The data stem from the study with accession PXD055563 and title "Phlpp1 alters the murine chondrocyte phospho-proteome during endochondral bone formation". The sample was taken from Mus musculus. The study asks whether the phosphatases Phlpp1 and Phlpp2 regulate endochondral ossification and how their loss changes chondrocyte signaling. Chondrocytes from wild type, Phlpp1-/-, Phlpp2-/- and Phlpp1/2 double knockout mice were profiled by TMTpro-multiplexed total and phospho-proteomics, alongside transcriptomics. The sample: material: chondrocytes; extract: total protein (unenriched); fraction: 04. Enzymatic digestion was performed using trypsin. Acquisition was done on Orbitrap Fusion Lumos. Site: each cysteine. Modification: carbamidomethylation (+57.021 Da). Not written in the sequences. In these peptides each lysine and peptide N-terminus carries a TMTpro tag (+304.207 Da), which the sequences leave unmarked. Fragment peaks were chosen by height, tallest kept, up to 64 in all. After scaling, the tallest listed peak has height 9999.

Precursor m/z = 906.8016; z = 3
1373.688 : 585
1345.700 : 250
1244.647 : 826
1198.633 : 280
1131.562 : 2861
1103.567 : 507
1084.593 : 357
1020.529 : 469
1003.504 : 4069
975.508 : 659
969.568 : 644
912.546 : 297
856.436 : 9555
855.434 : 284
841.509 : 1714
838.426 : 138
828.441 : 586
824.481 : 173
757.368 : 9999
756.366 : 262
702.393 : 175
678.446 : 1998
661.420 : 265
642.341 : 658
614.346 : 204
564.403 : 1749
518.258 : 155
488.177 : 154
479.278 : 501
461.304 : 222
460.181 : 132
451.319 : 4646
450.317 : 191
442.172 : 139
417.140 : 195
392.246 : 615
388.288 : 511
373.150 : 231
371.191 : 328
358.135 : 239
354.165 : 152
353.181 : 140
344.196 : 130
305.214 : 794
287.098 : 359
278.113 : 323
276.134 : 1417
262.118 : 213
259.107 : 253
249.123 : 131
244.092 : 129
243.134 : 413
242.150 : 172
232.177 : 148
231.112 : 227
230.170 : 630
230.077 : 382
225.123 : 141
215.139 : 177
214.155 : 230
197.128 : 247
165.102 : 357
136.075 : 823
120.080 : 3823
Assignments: Imm-F = 120.080, Imm-Y = 136.075, internal-QL-CO = 214.155, internal-LE-CO = 215.139, internal-LE-H2O = 225.123, internal-ND = 230.077, internal-QL = 242.150, internal-LE = 243.134, internal-DGA = 244.092, internal-FN = 262.118, internal-FQ = 276.134, internal-YN = 278.113, internal-NDG = 287.098, cleaved tag = 305.214, internal-QLE-H2O = 353.181, internal-NDGA = 358.135, internal-QLE = 371.191, b1 = 392.246, y1 = 451.319, b2 = 479.278, internal-FQLE = 518.258, y2 = 564.403, a3 = 614.346, b3 = 642.341, y3-NH3 = 661.420, y3 = 678.446, b4 = 757.368, y4-NH3 = 824.481, a5 = 828.441, b5-H2O = 838.426, y4 = 841.509, b5 = 856.436, y5 = 912.546, y6 = 969.568, a6 = 975.508, b6 = 1003.504, y7 = 1084.593, a7 = 1103.567, b7 = 1131.562, y8 = 1198.633, b8 = 1244.647, y9 = 1345.700, b9 = 1373.688
ID: SSYDVFQLEFNDGAYNIK (prob. 0.99)
Modified residues: only the fixed ones; Formula: C112[13C]14H186N24[15N]4O38; Monoisotopic mass: 2717.3834 Da; Precursor error: -0.2 ppm; Explained intensity: 91%; Cleavages seen: 17 of 17; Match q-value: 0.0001; Order not fixed by the main ion series: none